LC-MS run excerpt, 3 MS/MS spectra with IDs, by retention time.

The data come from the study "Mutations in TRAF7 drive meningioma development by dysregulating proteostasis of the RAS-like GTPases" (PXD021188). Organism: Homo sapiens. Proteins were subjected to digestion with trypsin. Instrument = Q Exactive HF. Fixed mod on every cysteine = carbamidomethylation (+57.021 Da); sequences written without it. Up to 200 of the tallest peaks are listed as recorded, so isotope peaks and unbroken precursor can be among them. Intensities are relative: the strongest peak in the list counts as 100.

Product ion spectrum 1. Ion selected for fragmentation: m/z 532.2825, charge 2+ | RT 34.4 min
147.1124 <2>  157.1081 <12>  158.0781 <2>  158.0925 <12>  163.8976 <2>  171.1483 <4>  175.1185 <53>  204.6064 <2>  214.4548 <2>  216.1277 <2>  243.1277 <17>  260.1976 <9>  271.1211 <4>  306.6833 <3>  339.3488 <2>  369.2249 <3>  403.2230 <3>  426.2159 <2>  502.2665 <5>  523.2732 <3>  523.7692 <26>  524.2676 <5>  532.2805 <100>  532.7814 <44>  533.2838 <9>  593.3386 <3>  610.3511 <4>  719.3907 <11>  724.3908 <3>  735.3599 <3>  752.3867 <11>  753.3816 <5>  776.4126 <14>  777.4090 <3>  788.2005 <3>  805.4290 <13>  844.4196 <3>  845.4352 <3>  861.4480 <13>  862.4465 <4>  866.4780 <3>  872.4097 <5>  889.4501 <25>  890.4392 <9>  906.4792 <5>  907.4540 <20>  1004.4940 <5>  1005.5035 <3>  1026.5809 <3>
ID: RMGPPVGGHR
Estimated confidence: confident, 99%
Chemical formula: C44H74N18O11S | Cleavages seen: 6 of 9 | From protein: Heterogeneous nuclear ribonucleoprotein L (HNRNPL, P14866)
Assigned peaks: y_1 (175.1185) | y_4 (426.2159) | y_7 (719.3907) | y_8 (776.4126) | y_9 (907.4540) | b_8 (752.3867) | b_9 (889.4501) | y_1-H2O (157.1081) | y_1-NH3 (158.0925) | y_9-NH3 (890.4392) | b_2-NH3 (271.1211) | b_8-NH3 (735.3599) | b_9-NH3 (872.4097) | a_8 (724.3908) | a_9 (861.4480) | precursor-H2O++ (523.2732) | precursor-NH3++ (523.7692) | precursor++ (532.2805) | precursor-NH3++ iso1 (524.2676) | precursor++ iso1 (532.7814) | precursor++ iso2 (533.2838) | y_8 iso1 (777.4090) | a_9 iso1 (862.4465)

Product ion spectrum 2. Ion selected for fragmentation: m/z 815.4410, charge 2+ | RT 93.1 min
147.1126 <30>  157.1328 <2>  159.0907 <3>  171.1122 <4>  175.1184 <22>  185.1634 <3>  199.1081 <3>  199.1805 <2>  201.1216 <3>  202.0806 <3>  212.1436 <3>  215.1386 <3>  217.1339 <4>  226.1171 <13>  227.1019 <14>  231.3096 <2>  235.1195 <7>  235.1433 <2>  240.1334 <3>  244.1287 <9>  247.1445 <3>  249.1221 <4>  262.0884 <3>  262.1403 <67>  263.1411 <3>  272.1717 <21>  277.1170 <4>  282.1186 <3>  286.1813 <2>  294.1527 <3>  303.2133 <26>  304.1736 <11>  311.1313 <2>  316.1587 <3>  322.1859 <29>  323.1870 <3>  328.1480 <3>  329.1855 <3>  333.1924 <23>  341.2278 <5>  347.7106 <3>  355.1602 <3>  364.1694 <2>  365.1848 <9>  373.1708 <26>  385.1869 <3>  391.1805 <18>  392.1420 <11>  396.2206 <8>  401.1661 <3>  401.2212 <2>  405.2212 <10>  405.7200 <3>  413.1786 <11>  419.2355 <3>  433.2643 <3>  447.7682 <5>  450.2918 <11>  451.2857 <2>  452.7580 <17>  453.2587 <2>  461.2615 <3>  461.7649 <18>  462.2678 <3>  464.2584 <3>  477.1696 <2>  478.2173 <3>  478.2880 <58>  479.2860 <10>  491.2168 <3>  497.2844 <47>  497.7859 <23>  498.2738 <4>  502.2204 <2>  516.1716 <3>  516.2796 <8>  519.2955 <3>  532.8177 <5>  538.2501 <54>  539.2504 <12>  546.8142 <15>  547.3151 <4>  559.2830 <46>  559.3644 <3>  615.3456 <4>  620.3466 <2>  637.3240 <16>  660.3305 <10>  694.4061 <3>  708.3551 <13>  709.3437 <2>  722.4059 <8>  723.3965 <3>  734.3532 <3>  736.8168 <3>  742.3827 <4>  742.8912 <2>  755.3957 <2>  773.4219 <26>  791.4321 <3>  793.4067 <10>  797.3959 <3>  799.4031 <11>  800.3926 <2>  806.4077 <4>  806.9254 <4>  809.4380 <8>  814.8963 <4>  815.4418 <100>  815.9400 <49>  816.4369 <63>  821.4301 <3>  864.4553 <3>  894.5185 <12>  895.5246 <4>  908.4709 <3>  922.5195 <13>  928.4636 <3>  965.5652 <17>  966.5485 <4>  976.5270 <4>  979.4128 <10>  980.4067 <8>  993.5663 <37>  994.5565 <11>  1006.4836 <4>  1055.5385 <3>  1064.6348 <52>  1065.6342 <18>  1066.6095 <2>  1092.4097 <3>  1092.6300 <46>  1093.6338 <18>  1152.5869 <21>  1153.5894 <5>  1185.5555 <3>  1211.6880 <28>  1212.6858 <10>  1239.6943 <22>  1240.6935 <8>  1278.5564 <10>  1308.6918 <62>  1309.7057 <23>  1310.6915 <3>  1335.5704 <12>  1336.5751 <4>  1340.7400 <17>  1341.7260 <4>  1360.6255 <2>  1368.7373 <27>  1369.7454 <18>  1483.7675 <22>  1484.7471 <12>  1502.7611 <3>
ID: RLAHPFSLAVFEDK
Estimated confidence: confident, 99%
Chemical formula: C76H116N20O20 | Cleavages seen: 11 of 13 | From protein: Low-density lipoprotein receptor (LDLR, P01130)
Assigned peaks: y_1 (147.1126) | y_2 (262.1403) | y_3 (391.1805) | y_4 (538.2501) | y_5 (637.3240) | y_6 (708.3551) | y_7 (821.4301) | y_8 (908.4709) | y_9 (1055.5385) | y_10 (1152.5869) | b_3 (341.2278) | b_4 (478.2880) | b_6 (722.4059) | b_7 (809.4380) | b_7++ (405.2212) | b_8 (922.5195) | b_8++ (461.7649) | b_9 (993.5663) | b_9++ (497.2844) | b_10 (1092.6300) | b_10++ (546.8142) | b_11 (1239.6943) | b_11++ (620.3466) | b_12 (1368.7373) | b_13 (1483.7675) | b_13++ (742.3827) | y_2-H2O (244.1287) | y_3-H2O (373.1708) | b_4-NH3 (461.2615) | b_7-H2O (791.4321) | b_7-H2O++ (396.2206) | b_8-H2O++ (452.7580) | b_9-NH3 (976.5270) | a_4 (450.2918) | a_9 (965.5652) | a_10 (1064.6348) | a_12 (1340.7400) | precursor-NH3++ (806.9254) | precursor++ (815.4418) | internal-AV (171.1122) | internal-SL (201.1216) | internal-HP (235.1195) | internal-VF (247.1445) | internal-FE-CO (249.1221) | internal-FE (277.1170) | internal-LAH (322.1859) | internal-FED (392.1420) | internal-LAHP (419.2355) | internal-PFSLA (516.2796) | internal-PFSLAV (615.3456) | y_2 iso1 (263.1411) | internal-LAH iso1 (323.1870) | b_7++ iso1 (405.7200) | b_8-H2O++ iso1 (453.2587) | b_8++ iso1 (462.2678) | b_9++ iso1 (497.7859) | y_4 iso1 (539.2504) | b_10++ iso1 (547.3151) | b_13++ iso1 (742.8912) | precursor++ iso1 (815.9400) | precursor++ iso2 (816.4369) | a_10 iso1 (1065.6342) | b_10 iso1 (1093.6338) | y_10 iso1 (1153.5894) | b_11 iso1 (1240.6935) | b_12 iso1 (1369.7454)

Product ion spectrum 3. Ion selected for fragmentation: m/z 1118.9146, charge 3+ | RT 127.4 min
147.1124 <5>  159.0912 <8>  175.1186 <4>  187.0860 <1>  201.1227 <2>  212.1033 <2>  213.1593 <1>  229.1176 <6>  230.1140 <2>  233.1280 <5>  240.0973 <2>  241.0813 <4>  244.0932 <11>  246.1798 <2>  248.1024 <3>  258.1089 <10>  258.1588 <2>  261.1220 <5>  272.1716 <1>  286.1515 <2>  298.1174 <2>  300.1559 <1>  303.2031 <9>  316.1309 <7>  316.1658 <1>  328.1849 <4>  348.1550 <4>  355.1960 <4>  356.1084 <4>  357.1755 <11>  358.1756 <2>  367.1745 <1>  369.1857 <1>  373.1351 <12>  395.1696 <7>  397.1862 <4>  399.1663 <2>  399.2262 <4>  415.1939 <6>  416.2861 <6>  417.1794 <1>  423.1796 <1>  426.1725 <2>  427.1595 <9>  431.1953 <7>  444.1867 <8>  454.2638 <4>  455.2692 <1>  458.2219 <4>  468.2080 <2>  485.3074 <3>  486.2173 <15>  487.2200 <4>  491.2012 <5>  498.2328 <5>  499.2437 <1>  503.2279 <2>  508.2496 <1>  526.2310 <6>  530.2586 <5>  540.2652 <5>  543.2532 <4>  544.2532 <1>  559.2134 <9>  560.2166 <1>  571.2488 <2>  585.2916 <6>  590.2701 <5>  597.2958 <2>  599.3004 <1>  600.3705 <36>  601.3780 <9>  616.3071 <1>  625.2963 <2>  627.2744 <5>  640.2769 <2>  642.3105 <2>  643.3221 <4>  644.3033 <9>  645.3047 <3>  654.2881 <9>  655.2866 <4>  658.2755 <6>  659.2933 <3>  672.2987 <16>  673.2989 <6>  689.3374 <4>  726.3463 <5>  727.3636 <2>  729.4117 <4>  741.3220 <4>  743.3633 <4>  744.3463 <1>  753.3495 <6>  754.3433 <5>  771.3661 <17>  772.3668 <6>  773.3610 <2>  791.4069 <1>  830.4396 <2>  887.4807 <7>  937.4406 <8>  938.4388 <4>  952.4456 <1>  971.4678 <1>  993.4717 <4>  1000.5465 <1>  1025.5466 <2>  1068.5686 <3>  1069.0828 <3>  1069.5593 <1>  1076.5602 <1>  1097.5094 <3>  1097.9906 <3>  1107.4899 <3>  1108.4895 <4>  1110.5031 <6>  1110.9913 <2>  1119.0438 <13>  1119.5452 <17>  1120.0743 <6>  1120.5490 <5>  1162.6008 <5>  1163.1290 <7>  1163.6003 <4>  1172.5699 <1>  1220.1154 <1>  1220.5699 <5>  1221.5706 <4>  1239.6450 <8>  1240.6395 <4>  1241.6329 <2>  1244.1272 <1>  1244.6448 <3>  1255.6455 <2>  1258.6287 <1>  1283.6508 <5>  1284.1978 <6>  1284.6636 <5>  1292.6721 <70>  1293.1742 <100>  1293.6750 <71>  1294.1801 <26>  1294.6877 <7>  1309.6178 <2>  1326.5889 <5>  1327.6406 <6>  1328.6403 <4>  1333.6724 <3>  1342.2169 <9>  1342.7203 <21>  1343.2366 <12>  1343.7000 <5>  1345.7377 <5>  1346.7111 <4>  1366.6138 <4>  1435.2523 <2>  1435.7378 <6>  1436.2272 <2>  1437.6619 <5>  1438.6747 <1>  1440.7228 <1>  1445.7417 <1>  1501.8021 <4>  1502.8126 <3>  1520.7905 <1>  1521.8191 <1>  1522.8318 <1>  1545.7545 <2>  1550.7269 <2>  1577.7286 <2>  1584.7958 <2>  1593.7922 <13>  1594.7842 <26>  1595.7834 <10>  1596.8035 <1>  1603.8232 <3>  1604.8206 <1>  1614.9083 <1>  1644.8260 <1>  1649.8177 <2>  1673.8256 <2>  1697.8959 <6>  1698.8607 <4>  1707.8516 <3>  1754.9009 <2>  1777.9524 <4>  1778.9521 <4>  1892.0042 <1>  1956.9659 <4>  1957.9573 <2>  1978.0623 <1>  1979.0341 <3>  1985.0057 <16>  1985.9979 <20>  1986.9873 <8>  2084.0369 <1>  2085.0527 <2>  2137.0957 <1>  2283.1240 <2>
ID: LDQEWVPYSTSASLYIRPTFIGTEPSLGVK
Estimated confidence: probable, 90%
Chemical formula: C155H236N36O47 | Cleavages seen: 15 of 29 | From protein: Branched-chain-amino-acid aminotransferase, cytosolic (BCAT1, P54687)
Assigned peaks: y_1 (147.1124) | y_2 (246.1798) | y_3 (303.2031) | y_4 (416.2861) | y_6 (600.3705) | y_7 (729.4117) | y_9 (887.4807) | y_13 (1345.7377) | y_15 (1614.9083) | y_24++ (1292.6721) | y_25++ (1342.2169) | y_26++ (1435.2523) | b_2 (229.1176) | b_3 (357.1755) | b_4 (486.2173) | b_5 (672.2987) | b_6 (771.3661) | b_14 (1577.7286) | y_5-H2O (485.3074) | b_4-H2O (468.2080) | b_5-H2O (654.2881) | b_6-H2O (753.3495) | b_6-NH3 (754.3433) | a_2 (201.1227) | a_4 (458.2219) | a_5 (644.3033) | internal-PYS (348.1550) | internal-PSLG (355.1960) | internal-DQE (373.1351) | internal-EWV-H2O (397.1862) | internal-EWV (415.1939) | internal-QEW-H2O (426.1725) | internal-QEW (444.1867) | internal-PSLGV (454.2638) | internal-QEWV (543.2532) | internal-DQEW (559.2134) | Imm-W (159.0912) | b_3 iso1 (358.1756) | internal-PSLGV iso1 (455.2692) | b_4 iso1 (487.2200) | internal-QEWV iso1 (544.2532) | internal-DQEW iso1 (560.2166) | y_6 iso1 (601.3780) | a_5 iso1 (645.3047) | b_5-H2O iso1 (655.2866) | b_5 iso1 (673.2989) | b_6 iso1 (772.3668) | y_24++ iso1 (1293.1742) | y_24++ iso2 (1293.6750) | y_24++ iso3 (1294.1801) | y_25++ iso1 (1342.7203)